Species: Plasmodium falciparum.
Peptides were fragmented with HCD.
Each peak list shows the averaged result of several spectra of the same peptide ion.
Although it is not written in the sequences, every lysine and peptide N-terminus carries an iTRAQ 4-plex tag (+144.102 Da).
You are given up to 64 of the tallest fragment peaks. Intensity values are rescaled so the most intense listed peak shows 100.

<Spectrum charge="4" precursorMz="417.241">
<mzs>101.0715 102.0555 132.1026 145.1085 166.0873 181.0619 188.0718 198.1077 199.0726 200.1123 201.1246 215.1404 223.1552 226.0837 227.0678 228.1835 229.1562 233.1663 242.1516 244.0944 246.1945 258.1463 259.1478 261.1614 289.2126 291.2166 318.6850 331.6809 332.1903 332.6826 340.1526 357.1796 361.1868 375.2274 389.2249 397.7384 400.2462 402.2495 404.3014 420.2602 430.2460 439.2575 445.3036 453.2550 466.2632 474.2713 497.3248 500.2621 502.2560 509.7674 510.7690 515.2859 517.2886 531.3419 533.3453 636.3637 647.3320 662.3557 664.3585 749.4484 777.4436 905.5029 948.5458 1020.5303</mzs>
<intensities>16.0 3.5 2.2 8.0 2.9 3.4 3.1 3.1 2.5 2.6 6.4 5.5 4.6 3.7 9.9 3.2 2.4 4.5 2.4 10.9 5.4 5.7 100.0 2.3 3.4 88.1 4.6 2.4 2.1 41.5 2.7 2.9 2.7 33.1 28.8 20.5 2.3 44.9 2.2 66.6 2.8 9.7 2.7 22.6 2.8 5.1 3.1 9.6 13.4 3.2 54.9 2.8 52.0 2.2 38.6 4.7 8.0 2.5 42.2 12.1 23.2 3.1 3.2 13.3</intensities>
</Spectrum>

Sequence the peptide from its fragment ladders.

At charge 4+, a precursor m/z of 417.241 gives a neutral mass of 1664.935 Da.

The y series goes from the C-terminus, and its starting value is water plus a proton (19.018):
y1 291.2166: +272.1988 = K(+144.10)
y2 420.2602: +129.0436 = E
y3 533.3453: +113.0851 = L/I
Subtract the last y ion from the whole peptide (MH+): 1132.60 = a stretch that the mass alone does not identify

b series read N-terminus first; origin at a proton (1.007):
b ion 517.2886: +516.2813 = a stretch that the mass alone does not identify
b ion 664.3585: +147.0699 = F
b ion 777.4436: +113.0851 = L/I
b ion 905.5029: +128.0593 = Q
b ion 1020.5303: +115.0274 = D

From b 1020.5303, y 533.3453 and the neutral mass: 113.07 = L/I

Combined: (516.2813 Da)FLQDLLEK. These steps give only the mass of each gap. Any L could be I.

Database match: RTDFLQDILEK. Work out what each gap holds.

(+144.10)-RTD weighs 516.278, for the gap of 516.2813.
Peptide mass: 1664.934 Da (calculated).

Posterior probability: 0.99
Identified fragments: 101.0715 is immonium Q, 102.0555 is immonium E, 145.1085 is whole tag, 233.1663 is int(FL-CO), 242.1516 is int(LQ), 244.0944 is int(QD), 259.1478 is b3²⁺, 261.1614 is int(FL), 291.2166 is y1, 332.6826 is b4²⁺, 357.1796 is int(LQD), 389.2249 is b5²⁺, 402.2495 is y2-H2O, 420.2602 is y2, 453.2550 is b6²⁺, 500.2621 is b3-NH3, 502.2560 is b7-NH3²⁺, 510.7690 is b7²⁺, 517.2886 is b3, 533.3453 is y3, 636.3637 is a4, 647.3320 is b4-NH3, 664.3585 is b4, 749.4484 is a5, 777.4436 is b5, 905.5029 is b6, 1020.5303 is b7